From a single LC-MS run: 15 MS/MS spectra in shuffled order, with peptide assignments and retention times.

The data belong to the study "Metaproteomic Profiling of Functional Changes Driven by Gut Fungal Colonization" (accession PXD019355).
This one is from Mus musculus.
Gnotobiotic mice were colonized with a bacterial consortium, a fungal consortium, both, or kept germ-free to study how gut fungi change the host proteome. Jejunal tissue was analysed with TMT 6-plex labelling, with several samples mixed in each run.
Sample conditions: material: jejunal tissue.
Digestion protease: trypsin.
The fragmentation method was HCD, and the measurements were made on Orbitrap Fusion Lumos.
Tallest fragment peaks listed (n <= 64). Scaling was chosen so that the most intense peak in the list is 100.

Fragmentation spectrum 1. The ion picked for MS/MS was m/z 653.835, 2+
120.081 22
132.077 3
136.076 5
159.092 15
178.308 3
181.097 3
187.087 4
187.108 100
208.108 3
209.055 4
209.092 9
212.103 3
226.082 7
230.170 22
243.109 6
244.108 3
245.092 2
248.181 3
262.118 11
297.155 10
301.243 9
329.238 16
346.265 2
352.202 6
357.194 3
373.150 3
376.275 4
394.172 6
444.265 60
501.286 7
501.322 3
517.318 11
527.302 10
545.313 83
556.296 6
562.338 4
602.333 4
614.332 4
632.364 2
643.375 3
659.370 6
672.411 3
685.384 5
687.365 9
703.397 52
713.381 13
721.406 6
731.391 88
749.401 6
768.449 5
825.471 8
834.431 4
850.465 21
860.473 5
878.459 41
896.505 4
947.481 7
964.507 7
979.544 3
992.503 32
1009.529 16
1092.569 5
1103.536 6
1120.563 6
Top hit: [TMT6plex]-VDTWFNQPA
Conf.: confident
Competing matches: -
Matched peaks: {"187.108": "y2+", "329.238": "b1+", "444.265": "b2+", "545.313": "b3+", "731.391": "b4+", "878.459": "b5+", "992.503": "b6+", "1120.563": "b7+", "297.155": "y3-H2O+", "527.302": "b3-H2O+", "713.381": "b4-H2O+", "1103.536": "b7-NH3+", "301.243": "a1+", "517.318": "a3+", "703.397": "a4+", "850.465": "a5+", "964.507": "a6+", "1092.569": "a7+", "243.109": "int NQ", "262.118": "int FN", "120.081": "Imm-F", "159.092": "Imm-W", "230.170": "intact tag"}
Retention time: 106.6 min

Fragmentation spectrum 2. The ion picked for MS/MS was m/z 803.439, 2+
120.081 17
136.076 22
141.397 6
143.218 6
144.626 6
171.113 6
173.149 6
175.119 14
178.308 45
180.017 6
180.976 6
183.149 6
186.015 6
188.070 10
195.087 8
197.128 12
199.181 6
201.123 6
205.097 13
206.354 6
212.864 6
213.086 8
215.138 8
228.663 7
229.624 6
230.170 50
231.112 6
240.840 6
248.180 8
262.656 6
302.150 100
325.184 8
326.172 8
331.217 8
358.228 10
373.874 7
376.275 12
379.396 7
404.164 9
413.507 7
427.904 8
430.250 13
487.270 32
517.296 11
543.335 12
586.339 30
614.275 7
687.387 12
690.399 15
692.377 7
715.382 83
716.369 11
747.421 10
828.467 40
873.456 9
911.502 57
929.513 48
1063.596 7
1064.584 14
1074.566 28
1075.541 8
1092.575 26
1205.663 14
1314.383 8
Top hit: [TMT6plex]-QEVEITYLVPW
Conf.: confident
Competing matches: -
Matched peaks: {"205.097": "y1+", "302.150": "y2+", "358.228": "b1+", "487.270": "b2+", "586.339": "b3+", "715.382": "b4+", "828.467": "b5+", "929.513": "b6+", "1092.575": "b7+", "1205.663": "b8+", "911.502": "b6-H2O+", "1074.566": "b7-H2O+", "1075.541": "b7-NH3+", "687.387": "a4+", "1064.584": "a7+", "197.128": "int VP", "215.138": "int IT", "136.076": "Imm-Y", "230.170": "intact tag"}
Retention time: 129.6 min

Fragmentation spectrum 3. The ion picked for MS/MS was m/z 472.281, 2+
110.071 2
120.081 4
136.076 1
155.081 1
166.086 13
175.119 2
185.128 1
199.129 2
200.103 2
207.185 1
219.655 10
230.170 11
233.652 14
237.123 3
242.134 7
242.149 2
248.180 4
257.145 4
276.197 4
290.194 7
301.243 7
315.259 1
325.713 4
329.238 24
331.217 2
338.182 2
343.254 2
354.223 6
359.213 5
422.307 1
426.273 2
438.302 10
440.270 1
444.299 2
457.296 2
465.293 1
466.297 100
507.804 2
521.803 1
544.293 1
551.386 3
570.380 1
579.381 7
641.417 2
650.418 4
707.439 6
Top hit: [TMT6plex]-VHIAGAF
Conf.: confident
Competing matches: -
Matched peaks: {"166.086": "y1+", "237.123": "y2+", "329.238": "b1+", "466.297": "b2+", "579.381": "b3+", "650.418": "b4+", "325.713": "b4++", "707.439": "b5+", "354.223": "b5++", "301.243": "a1+", "438.302": "a2+", "551.386": "a3+", "185.128": "int IA", "200.103": "int AGA", "242.149": "int IAG", "110.071": "Imm-H", "120.081": "Imm-F", "230.170": "intact tag"}
Retention time: 70.1 min

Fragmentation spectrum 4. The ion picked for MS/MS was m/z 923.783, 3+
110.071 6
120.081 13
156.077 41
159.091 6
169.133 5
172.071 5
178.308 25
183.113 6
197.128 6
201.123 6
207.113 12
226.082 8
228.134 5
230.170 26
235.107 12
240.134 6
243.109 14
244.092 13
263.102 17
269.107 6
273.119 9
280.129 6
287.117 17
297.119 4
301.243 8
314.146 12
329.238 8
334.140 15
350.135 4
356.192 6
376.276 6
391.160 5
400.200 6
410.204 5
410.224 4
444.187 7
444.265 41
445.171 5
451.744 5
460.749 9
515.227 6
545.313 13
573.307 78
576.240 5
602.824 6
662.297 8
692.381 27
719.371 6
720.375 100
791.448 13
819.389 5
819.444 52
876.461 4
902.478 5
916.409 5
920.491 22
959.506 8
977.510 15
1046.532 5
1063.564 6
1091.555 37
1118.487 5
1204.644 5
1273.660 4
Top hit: [TMT6plex]-VDEFVTGNLSFDQINQAFDLMH
Conf.: confident
Competing matches: -
Matched peaks: {"156.077": "y1+", "287.117": "y2+", "400.200": "y3+", "515.227": "y4+", "662.297": "y5+", "329.238": "b1+", "444.265": "b2+", "573.307": "b3+", "720.375": "b4+", "819.444": "b5+", "920.491": "b6+", "977.510": "b7+", "1091.555": "b8+", "1204.644": "b9+", "269.107": "y2-H2O+", "902.478": "b6-H2O+", "959.506": "b7-H2O+", "1273.660": "b10-H2O+", "301.243": "a1+", "545.313": "a3+", "692.381": "a4+", "791.448": "a5+", "1063.564": "a8+", "172.071": "int GN", "183.113": "int VT-H2O", "201.123": "int VT", "207.113": "int SF-CO", "228.134": "int NL", "235.107": "int SF", "243.109": "int NQ", "244.092": "int DQ", "263.102": "int FD", "273.119": "int TGN", "314.146": "int NQA", "334.140": "int AFD", "350.135": "int SFD", "356.192": "int QIN", "391.160": "int FDQ", "110.071": "Imm-H", "120.081": "Imm-F", "230.170": "intact tag"}
Retention time: 129.5 min

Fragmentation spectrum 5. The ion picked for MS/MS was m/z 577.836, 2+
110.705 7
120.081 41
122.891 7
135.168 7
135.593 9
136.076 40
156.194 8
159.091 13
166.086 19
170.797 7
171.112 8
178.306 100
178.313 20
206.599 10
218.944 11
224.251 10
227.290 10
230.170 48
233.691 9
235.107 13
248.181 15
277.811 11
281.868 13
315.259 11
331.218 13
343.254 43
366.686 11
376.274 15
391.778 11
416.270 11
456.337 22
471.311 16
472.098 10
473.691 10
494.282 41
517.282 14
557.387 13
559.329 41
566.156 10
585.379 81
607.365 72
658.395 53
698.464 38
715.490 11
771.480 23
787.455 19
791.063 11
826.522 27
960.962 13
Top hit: [TMT6plex]-LLELQYF
Conf.: confident
Competing matches: -
Matched peaks: {"166.086": "y1+", "343.254": "b1+", "456.337": "b2+", "585.379": "b3+", "698.464": "b4+", "826.522": "b5+", "315.259": "a1+", "557.387": "a3+", "120.081": "Imm-F", "136.076": "Imm-Y", "230.170": "intact tag"}
Retention time: 128.5 min

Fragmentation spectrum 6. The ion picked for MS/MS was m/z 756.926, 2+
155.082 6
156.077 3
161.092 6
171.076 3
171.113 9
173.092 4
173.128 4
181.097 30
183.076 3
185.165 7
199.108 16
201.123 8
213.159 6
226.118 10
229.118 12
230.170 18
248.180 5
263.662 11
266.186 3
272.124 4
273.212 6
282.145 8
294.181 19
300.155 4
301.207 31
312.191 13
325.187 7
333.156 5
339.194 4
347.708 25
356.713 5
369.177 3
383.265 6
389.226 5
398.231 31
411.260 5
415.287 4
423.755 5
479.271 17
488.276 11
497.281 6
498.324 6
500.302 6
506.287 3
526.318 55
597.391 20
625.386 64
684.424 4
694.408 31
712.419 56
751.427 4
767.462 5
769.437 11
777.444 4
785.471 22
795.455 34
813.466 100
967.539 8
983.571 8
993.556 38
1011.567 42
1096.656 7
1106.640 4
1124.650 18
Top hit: [TMT6plex]-APQVSTPTLVEAA
Conf.: confident
Competing matches: -
Matched peaks: {"161.092": "y2+", "301.207": "b1+", "526.318": "b3+", "625.386": "b4+", "712.419": "b5+", "813.466": "b6+", "1011.567": "b8+", "1124.650": "b9+", "272.124": "y3-H2O+", "694.408": "b5-H2O+", "795.455": "b6-H2O+", "993.556": "b8-H2O+", "1106.640": "b9-H2O+", "273.212": "a1+", "498.324": "a3+", "597.391": "a4+", "684.424": "a5+", "785.471": "a6+", "983.571": "a8+", "1096.656": "a9+", "171.113": "int TP-CO", "181.097": "int TP-H2O", "185.165": "int LV-CO", "199.108": "int TP", "201.123": "int VE-CO", "213.159": "int LV", "226.118": "int PQ", "229.118": "int VE", "282.145": "int TPT-H2O", "294.181": "int PTL-H2O", "300.155": "int TPT", "312.191": "int PTL", "325.187": "int PQV", "411.260": "int PTLV", "230.170": "intact tag"}
Retention time: 92.4 min

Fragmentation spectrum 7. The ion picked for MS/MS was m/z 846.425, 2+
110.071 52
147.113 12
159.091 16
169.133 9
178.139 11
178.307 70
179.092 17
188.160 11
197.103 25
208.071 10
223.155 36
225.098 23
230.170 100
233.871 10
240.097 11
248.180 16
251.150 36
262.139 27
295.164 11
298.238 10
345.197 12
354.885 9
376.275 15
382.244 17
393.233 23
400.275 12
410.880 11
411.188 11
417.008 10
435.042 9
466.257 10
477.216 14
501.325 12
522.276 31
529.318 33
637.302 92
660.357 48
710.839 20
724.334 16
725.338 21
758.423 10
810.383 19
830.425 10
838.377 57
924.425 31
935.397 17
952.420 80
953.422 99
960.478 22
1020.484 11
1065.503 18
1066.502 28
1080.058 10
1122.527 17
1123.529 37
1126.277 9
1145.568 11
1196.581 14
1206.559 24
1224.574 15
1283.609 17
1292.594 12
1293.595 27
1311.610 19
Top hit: [TMT6plex]-YEDSNNLGTSHLL
Conf.: confident
Competing matches: -
Matched peaks: {"382.244": "y3+", "393.233": "b1+", "522.276": "b2+", "637.302": "b3+", "724.334": "b4+", "838.377": "b5+", "952.420": "b6+", "1065.503": "b7+", "1122.527": "b8+", "935.397": "b6-NH3+", "1292.594": "b10-H2O+", "810.383": "a5+", "924.425": "a6+", "110.071": "Imm-H", "230.170": "intact tag"}
Retention time: 75.8 min

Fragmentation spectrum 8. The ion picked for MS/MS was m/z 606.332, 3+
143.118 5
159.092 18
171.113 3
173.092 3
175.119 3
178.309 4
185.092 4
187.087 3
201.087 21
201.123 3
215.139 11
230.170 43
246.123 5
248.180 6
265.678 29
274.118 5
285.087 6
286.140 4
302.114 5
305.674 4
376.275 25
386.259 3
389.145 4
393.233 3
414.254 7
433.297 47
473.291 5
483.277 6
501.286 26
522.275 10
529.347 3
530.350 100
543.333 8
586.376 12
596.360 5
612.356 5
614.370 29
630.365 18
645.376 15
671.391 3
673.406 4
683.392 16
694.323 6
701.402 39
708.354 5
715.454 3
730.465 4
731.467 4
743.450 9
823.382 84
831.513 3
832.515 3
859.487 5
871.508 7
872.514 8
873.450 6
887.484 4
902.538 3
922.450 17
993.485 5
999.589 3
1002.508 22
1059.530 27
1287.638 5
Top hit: [TMT6plex]-PSSISWDGLDPGK[TMT6plex]
Conf.: confident
Competing matches: -
Matched peaks: {"376.275": "y1+", "433.297": "y2+", "530.350": "y3+", "265.678": "y3++", "645.376": "y4+", "414.254": "b2+", "501.286": "b3+", "614.370": "b4+", "701.402": "b5+", "887.484": "b6+", "1002.508": "b7+", "1059.530": "b8+", "1287.638": "b10+", "483.277": "b3-H2O+", "596.360": "b4-H2O+", "683.392": "b5-H2O+", "386.259": "a2+", "473.291": "a3+", "586.376": "a4+", "673.406": "a5+", "859.487": "a6+", "143.118": "int GL-CO", "171.113": "int GL", "201.123": "int SI", "246.123": "int SW-CO", "274.118": "int SW", "286.140": "int DGL", "302.114": "int WD", "389.145": "int SWD", "159.092": "Imm-W", "230.170": "intact tag"}
Retention time: 95.8 min

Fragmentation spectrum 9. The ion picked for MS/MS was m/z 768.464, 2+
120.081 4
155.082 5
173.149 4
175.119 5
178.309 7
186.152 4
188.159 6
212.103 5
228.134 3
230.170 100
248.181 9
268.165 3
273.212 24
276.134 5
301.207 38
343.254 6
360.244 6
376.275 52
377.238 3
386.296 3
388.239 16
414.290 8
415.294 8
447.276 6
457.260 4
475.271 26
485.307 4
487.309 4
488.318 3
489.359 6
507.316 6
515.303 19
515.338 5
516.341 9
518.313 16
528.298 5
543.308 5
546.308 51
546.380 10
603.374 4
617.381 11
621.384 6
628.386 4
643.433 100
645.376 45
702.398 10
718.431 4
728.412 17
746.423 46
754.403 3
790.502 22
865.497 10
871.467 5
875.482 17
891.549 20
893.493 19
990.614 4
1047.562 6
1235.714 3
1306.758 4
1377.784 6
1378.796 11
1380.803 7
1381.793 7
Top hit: [TMT6plex]-ASSAVTFPGIK[TMT6plex]
Conf.: confident
Competing matches: -
Matched peaks: {"376.275": "y1+", "489.359": "y2+", "546.380": "y3+", "643.433": "y4+", "790.502": "y5+", "891.549": "y6+", "990.614": "y7+", "1235.714": "y10+", "301.207": "b1+", "388.239": "b2+", "475.271": "b3+", "546.308": "b4+", "645.376": "b5+", "746.423": "b6+", "893.493": "b7+", "1047.562": "b9+", "457.260": "b3-H2O+", "528.298": "b4-H2O+", "728.412": "b6-H2O+", "875.482": "b7-H2O+", "273.212": "a1+", "360.244": "a2+", "447.276": "a3+", "518.313": "a4+", "617.381": "a5+", "718.431": "a6+", "865.497": "a7+", "155.082": "int PG", "268.165": "int PGI", "120.081": "Imm-F", "230.170": "intact tag"}
Retention time: 83.6 min

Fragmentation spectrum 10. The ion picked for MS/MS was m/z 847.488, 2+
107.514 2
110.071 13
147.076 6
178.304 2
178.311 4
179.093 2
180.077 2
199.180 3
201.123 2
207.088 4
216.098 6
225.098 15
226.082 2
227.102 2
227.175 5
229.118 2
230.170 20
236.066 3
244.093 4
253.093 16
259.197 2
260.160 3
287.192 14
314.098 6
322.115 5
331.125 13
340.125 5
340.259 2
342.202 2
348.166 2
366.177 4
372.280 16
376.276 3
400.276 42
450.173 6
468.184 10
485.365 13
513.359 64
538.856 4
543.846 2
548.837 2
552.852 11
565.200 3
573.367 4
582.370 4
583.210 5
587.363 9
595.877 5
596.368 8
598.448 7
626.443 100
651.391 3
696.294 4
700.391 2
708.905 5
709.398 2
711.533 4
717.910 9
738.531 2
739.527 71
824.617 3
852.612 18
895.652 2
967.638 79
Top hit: [TMT6plex]-GLILLIDHSQDIQ
Conf.: confident
Competing matches: -
Matched peaks: {"147.076": "y1+", "260.160": "y2+", "287.192": "b1+", "400.276": "b2+", "513.359": "b3+", "626.443": "b4+", "739.527": "b5+", "852.612": "b6+", "967.638": "b7+", "552.852": "b8++", "596.368": "b9++", "717.910": "b11++", "543.846": "b8-H2O++", "587.363": "b9-H2O++", "651.391": "b10-H2O++", "708.905": "b11-H2O++", "709.398": "b11-NH3++", "259.197": "a1+", "372.280": "a2+", "485.365": "a3+", "598.448": "a4+", "711.533": "a5+", "824.617": "a6+", "199.180": "int LI-CO", "201.123": "int ID-CO", "207.088": "int HS-H2O", "216.098": "int SQ", "225.098": "int HS", "227.175": "int LI", "229.118": "int ID", "244.093": "int QD", "253.093": "int DH", "322.115": "int DHS-H2O", "331.125": "int SQD", "340.125": "int DHS", "340.259": "int LIL", "342.202": "int LID", "366.177": "int IDH", "468.184": "int DHSQ", "110.071": "Imm-H", "230.170": "intact tag"}
Retention time: 113.4 min

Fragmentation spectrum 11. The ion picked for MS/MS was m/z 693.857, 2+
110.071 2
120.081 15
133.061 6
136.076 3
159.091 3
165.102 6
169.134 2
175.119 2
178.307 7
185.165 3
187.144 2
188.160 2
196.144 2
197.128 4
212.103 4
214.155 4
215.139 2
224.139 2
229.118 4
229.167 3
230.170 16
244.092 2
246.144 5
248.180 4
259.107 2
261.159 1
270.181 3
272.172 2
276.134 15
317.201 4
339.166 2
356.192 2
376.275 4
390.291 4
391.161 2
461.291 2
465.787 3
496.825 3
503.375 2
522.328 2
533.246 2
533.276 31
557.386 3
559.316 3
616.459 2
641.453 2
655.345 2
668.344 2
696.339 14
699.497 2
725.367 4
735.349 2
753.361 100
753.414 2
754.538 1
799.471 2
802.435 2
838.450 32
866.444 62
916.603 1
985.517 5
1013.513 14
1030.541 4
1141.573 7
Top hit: [TMT6plex]-STDYGIFQIN
Conf.: confident
Competing matches: -
Matched peaks: {"133.061": "y1+", "246.144": "y2+", "317.201": "b1+", "533.276": "b3+", "696.339": "b4+", "753.361": "b5+", "866.444": "b6+", "1013.513": "b7+", "1141.573": "b8+", "229.118": "y2-NH3+", "356.192": "y3-H2O+", "735.349": "b5-H2O+", "668.344": "a4+", "725.367": "a5+", "838.450": "a6+", "985.517": "a7+", "261.159": "int IF", "276.134": "int FQ", "120.081": "Imm-F", "136.076": "Imm-Y", "230.170": "intact tag"}
Retention time: 110.4 min

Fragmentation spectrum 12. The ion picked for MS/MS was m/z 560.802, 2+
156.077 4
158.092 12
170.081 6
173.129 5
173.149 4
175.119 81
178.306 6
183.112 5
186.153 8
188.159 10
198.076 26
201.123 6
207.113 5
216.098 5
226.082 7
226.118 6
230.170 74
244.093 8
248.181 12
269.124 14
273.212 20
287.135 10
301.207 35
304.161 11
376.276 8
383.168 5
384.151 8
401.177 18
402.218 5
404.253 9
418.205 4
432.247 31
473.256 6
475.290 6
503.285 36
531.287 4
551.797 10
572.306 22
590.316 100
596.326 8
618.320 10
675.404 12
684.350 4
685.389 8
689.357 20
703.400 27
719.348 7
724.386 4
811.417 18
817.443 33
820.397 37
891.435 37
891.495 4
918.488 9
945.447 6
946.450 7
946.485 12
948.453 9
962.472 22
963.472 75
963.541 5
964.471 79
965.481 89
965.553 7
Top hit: [TMT6plex]-AMASINER
Conf.: confident
Competing matches: -
Matched peaks: {"175.119": "y1+", "304.161": "y2+", "418.205": "y3+", "531.287": "y4+", "618.320": "y5+", "689.357": "y6+", "820.397": "y7+", "301.207": "b1+", "432.247": "b2+", "503.285": "b3+", "590.316": "b4+", "703.400": "b5+", "817.443": "b6+", "946.485": "b7+", "158.092": "y1-NH3+", "287.135": "y2-NH3+", "401.177": "y3-NH3+", "572.306": "b4-H2O+", "685.389": "b5-H2O+", "273.212": "a1+", "404.253": "a2+", "475.290": "a3+", "675.404": "a5+", "918.488": "a7+", "551.797": "parent-H2O++", "173.129": "int SI-CO", "183.112": "int SI-H2O", "201.123": "int SI", "216.098": "int NE-CO", "226.082": "int NE-H2O", "244.093": "int NE", "230.170": "intact tag"}
Retention time: 33.9 min

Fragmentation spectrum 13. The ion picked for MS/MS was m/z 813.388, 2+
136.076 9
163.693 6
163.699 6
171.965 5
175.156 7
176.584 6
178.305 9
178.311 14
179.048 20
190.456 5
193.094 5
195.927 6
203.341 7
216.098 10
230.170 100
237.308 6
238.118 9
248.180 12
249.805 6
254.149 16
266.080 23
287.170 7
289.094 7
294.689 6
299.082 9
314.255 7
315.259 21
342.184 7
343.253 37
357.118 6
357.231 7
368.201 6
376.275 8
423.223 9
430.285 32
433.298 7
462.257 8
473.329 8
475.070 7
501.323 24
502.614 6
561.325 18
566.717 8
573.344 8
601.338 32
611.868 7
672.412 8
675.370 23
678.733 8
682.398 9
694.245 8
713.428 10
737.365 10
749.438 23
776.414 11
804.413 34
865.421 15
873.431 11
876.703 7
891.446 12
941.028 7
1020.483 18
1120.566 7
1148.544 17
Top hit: [TMT6plex]-MTVNESEQLVSC[Carbamidomethyl]
Conf.: confident
Competing matches: -
Matched peaks: {"179.048": "y1+", "266.080": "y2+", "462.257": "b2+", "561.325": "b3+", "675.370": "b4+", "804.413": "b5+", "891.446": "b6+", "1020.483": "b7+", "1148.544": "b8+", "873.431": "b6-H2O+", "776.414": "a5+", "230.170": "intact tag"}
Retention time: 83.5 min

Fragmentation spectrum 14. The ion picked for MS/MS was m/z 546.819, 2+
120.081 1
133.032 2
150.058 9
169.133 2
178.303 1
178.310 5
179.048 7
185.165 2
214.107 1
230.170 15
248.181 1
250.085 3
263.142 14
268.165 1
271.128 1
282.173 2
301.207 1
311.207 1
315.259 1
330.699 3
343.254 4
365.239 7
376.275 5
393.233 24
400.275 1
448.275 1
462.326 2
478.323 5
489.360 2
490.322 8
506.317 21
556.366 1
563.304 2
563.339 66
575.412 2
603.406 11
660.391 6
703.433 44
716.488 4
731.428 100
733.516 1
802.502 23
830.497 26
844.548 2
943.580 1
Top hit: [TMT6plex]-YLGPAVLM
Conf.: confident
Competing matches: -
Matched peaks: {"150.058": "y1+", "263.142": "y2+", "393.233": "b1+", "506.317": "b2+", "563.339": "b3+", "660.391": "b4+", "731.428": "b5+", "830.497": "b6+", "943.580": "b7+", "365.239": "a1+", "478.323": "a2+", "703.433": "a5+", "802.502": "a6+", "268.165": "int LGP", "230.170": "intact tag"}
Retention time: 121.2 min

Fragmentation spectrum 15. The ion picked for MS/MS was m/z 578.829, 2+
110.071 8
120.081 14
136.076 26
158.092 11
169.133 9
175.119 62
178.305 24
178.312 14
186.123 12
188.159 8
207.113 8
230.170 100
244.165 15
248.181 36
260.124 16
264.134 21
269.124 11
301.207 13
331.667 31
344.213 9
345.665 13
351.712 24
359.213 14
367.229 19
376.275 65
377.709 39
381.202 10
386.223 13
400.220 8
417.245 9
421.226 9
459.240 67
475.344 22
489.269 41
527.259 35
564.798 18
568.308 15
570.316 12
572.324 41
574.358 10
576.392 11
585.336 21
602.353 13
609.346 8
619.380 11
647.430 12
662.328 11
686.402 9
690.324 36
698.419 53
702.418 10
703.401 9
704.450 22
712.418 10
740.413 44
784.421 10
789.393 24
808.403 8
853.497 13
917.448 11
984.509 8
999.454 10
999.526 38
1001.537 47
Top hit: [TMT6plex]-NDLPALER
Conf.: confident
Competing matches: -
Matched peaks: {"175.119": "y1+", "417.245": "y3+", "585.336": "y5+", "698.419": "y6+", "344.213": "b1+", "459.240": "b2+", "572.324": "b3+", "740.413": "b5+", "853.497": "b6+", "158.092": "y1-NH3+", "400.220": "y3-NH3+", "568.308": "y5-NH3+", "712.418": "a5+", "570.316": "parent-NH3++", "230.170": "intact tag"}
Retention time: 55.2 min